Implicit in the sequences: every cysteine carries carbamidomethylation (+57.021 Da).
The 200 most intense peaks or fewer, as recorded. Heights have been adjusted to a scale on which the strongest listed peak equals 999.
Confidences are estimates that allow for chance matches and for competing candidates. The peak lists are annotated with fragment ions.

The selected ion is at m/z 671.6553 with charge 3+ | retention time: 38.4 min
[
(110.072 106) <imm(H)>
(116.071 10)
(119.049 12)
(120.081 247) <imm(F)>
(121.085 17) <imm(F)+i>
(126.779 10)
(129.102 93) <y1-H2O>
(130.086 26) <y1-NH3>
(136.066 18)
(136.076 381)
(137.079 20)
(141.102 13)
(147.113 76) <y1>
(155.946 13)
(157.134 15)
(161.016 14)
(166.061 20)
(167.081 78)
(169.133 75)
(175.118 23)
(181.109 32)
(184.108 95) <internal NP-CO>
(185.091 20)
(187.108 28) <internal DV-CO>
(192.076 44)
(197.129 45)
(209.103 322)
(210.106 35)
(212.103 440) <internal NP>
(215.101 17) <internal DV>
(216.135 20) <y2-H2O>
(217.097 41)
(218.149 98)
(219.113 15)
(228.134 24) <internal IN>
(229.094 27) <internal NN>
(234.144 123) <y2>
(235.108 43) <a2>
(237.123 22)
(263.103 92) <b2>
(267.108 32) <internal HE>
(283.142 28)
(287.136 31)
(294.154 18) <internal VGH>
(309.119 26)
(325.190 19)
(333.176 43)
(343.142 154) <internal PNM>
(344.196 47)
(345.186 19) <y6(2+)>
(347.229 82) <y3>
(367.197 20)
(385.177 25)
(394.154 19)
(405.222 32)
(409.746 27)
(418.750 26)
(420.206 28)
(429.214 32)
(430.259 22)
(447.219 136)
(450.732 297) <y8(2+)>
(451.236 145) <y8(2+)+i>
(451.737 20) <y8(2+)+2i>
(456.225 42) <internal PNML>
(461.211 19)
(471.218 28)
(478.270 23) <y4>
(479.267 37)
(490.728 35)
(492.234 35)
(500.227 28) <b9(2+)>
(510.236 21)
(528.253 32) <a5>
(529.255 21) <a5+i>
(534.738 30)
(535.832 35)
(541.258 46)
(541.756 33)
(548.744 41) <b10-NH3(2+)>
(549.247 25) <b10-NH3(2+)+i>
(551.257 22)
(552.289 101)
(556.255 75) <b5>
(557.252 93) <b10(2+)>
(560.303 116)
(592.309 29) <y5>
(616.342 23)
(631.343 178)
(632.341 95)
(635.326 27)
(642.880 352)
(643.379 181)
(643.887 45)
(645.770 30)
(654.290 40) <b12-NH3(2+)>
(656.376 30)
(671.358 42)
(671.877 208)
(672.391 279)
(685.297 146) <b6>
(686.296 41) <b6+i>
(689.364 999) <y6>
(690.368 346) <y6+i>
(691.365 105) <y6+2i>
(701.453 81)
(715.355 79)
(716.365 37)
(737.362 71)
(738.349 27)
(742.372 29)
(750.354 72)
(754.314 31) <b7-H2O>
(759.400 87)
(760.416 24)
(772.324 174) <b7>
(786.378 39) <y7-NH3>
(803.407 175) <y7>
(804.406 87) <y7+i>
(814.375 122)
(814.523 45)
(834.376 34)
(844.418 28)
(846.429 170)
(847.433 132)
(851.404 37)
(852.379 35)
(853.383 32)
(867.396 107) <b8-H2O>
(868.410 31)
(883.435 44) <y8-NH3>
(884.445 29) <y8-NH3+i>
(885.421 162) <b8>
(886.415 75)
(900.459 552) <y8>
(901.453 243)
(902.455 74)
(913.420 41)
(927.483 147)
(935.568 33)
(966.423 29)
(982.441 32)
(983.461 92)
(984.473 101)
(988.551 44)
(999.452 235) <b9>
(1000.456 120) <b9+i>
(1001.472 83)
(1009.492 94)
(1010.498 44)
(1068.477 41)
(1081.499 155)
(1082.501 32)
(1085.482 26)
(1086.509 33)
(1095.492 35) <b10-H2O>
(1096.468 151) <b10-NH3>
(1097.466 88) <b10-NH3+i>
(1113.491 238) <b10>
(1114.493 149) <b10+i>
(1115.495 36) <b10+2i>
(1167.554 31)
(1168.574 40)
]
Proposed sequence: FDVGHESINNPNPNMLSK
Reliability: 99%
PTMs: none | Elemental formula: C86H133N25O29S | Calculated mass: 2011.9422 Da | Matched intensity: 50% | Cleavages seen: 14 of 17 | Protein match: Regulator of G-protein signaling 12 (RGS12, O14924) | Organism: Homo sapiens | Observed mass: 2011.944 Da | Residues the ladder does not order: F1-D2, V3-H5

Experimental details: Taxon: Homo sapiens. Protein cleavage by trypsin. The fragmentation method was HCD.